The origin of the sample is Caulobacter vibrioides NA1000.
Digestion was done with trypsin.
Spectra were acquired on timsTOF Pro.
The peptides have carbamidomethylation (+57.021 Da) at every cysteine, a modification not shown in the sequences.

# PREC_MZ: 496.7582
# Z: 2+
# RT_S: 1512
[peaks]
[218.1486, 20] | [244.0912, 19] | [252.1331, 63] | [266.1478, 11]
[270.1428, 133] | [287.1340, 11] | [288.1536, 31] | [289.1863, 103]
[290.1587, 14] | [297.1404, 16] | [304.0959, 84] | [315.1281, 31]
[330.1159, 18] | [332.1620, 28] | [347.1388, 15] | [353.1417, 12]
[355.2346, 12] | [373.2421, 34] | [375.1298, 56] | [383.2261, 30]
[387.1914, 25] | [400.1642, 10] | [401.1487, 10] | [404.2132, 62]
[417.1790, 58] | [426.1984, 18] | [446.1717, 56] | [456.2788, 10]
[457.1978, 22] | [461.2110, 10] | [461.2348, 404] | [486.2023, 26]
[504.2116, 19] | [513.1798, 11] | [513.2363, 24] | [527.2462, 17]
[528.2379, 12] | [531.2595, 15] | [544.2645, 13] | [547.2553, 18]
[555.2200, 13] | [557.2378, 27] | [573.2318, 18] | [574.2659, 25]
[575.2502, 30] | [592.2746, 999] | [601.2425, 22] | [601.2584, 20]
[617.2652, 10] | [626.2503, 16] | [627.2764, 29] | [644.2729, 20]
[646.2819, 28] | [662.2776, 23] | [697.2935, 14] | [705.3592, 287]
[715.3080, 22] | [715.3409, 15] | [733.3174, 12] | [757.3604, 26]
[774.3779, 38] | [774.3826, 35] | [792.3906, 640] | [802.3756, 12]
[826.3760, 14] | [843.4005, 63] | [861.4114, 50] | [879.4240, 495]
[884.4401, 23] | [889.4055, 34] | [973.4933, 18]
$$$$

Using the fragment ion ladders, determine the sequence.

Neutral mass 991.502 Da (precursor m/z 496.7582, 2+).

y series (read from the C-terminus; start 19.018, water plus a proton):
y2 218.1486: +199.1308 = possibly A + K
y3 289.1863: +71.0377 = A
y4 404.2132: +115.0269 = D
y5 461.2348: +57.0216 = G
y6 592.2746: +131.0398 = M
y7 705.3592: +113.0846 = L/I
y8 792.3906: +87.0314 = S
y9 879.4240: +87.0334 = S
Spacing between the final y ion and MH+: 113.09 = L/I

Reading, N- to C-terminus: LSSLMGDA[gap 199.1308] (unresolved stretches are given as masses). Mass does not tell L from I, so L stands for either.

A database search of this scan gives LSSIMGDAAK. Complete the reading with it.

199.1308 = AK (calculated 199.132)
Calculated mass 991.501 Da; observed 991.502 Da.

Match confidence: 99%
Labelled peaks: 218.1486 is y2; 244.0912 is internal-GDA; 270.1428 is b3-H2O; 288.1536 is b3; 289.1863 is y3; 304.0959 is internal-MGD; 315.1281 is internal-GDAA; 332.1620 is internal-SIM; 375.1298 is internal-MGDA; 383.2261 is b4-H2O; 404.2132 is y4; 417.1790 is internal-IMGD; 461.2348 is y5; 574.2659 is y6-H2O; 575.2502 is y6-NH3; 592.2746 is y6; 705.3592 is y7; 757.3604 is b8-H2O; 774.3826 is y8-H2O; 792.3906 is y8; 861.4114 is y9-H2O; 879.4240 is y9